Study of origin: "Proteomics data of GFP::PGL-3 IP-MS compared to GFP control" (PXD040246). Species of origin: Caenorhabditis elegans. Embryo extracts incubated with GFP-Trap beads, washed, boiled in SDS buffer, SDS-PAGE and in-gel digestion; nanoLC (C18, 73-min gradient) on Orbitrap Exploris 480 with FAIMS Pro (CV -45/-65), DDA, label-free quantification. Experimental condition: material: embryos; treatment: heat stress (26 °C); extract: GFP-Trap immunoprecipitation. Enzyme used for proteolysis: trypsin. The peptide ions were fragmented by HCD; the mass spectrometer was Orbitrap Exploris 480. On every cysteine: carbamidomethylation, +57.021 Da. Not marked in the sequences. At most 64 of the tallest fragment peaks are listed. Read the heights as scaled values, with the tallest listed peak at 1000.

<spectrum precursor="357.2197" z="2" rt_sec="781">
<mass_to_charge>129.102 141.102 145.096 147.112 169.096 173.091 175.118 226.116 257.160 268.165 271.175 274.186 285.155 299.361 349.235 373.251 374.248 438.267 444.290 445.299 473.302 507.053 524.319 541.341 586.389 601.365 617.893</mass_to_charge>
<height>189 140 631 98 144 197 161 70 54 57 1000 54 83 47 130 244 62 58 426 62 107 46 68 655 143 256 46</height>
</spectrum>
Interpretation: TAPAVVR 0.99
PTMs: none
Elemental formula: C31H56N10O9
Theoretical neutral mass: 712.4232 Da
Precursor error: +2.3 ppm
Cleavages seen: 5 of 6
From protein: RRM domain-containing protein (C02B10.4, O44444)
Taxon: Caenorhabditis elegans
Observed mass: 712.425 Da
Residues whose order the peaks leave open: T1-A2
Marked peaks:
ion	m/z
y1	175.12
y2	274.19
y3	373.25
y4	444.29
y5	541.34
y5(2+)	271.18
b2	173.09
y2-NH3	257.16
y5-NH3	524.32
a2	145.10
internal AP-CO	141.10
internal AP	169.10
internal PAV	268.17